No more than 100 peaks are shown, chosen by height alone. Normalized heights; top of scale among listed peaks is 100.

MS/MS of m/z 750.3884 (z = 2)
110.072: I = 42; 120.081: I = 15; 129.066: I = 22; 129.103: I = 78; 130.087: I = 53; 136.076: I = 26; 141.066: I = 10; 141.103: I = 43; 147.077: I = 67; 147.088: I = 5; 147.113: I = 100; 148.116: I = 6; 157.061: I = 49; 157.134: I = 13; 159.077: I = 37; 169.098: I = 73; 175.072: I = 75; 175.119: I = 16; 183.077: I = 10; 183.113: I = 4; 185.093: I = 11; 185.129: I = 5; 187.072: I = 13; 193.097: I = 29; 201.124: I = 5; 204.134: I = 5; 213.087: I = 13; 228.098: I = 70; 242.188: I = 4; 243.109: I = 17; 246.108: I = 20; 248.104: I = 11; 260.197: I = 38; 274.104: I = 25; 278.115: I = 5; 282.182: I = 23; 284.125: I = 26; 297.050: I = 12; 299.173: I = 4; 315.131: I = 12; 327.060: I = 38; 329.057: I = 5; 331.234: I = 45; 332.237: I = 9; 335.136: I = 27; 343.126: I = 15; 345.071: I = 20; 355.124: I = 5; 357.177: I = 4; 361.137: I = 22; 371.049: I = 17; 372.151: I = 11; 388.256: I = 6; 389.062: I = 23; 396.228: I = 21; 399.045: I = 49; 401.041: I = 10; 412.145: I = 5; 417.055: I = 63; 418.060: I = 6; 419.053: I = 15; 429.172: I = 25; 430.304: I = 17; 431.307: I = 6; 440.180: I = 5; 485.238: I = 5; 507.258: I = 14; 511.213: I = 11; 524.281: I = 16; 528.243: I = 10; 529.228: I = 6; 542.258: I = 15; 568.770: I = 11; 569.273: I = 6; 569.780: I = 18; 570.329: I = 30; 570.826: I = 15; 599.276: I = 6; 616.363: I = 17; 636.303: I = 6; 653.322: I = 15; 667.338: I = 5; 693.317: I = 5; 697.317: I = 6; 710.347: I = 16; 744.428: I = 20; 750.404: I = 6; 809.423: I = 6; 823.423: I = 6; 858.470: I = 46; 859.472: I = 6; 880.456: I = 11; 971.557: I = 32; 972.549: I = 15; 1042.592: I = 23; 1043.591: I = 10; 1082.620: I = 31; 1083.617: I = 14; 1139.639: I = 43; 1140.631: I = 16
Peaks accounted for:
m/z 147.113: y1+
m/z 129.103: y1-H2O+
m/z 175.072: b2+
m/z 228.098: b3-H2O+
m/z 147.077: a2+
m/z 130.087: y1-NH3+
m/z 157.061: b2-H2O+
m/z 858.470: y7+
m/z 331.234: y3+
m/z 1139.639: y10+
m/z 260.197: y2+
m/z 971.557: y8+
m/z 570.329: y10++
m/z 284.125: ADP internal
m/z 274.104: SAD internal
m/z 429.172: NQE(+57.02) internal
m/z 282.182: PAL internal
m/z 1042.592: y9+
m/z 361.137: b4+
m/z 396.228: PALN internal
m/z 246.108: b3+
m/z 744.428: y6+
m/z 616.363: y5+
m/z 430.304: y4+
m/z 710.347: PALNQE(+57.02) internal
m/z 524.281: PALNQ internal
m/z 343.126: b4-H2O+
m/z 570.826: y10++ isotope
m/z 542.258: LNQE(+57.02) internal
m/z 511.213: b6-H2O+
m/z 528.243: NQE(+57.02)V internal
m/z 1043.591: y9+ isotope
m/z 332.237: y3+ isotope
m/z 529.228: b6+
m/z 431.307: y4+ isotope
m/z 148.116: y1+ isotope
m/z 859.472: y7+ isotope
m/z 485.238: QE(+57.02)VA internal
m/z 440.180: b5-H2O+
m/z 299.173: ALN internal
m/z 357.177: E(+57.02)VA internal
m/z 242.188: y2-H2O+
Peptide: SSADPALNQE(+57.02)VALK, 0.90
Modifications: carbamidomethylation on E10
Molecular formula: C63H106N18O24
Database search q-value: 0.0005
From protein: Hypoxia-inducible factor 1-alpha (HIF1A, Q16665)
Location: 464-477
Neutral mass: 1498.762 Da
Order not fixed by the main ion series: none

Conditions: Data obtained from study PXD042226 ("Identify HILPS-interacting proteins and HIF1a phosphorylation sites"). The biological material was derived from Homo sapiens. Sample details: material: in vitro kinase reaction (recombinant GST-HIF1a); treatment: kinase: PLK1 K82R (kinase-dead control). The digest was prepared with trypsin. Note that the data were acquired on Q Exactive with HCD fragmentation.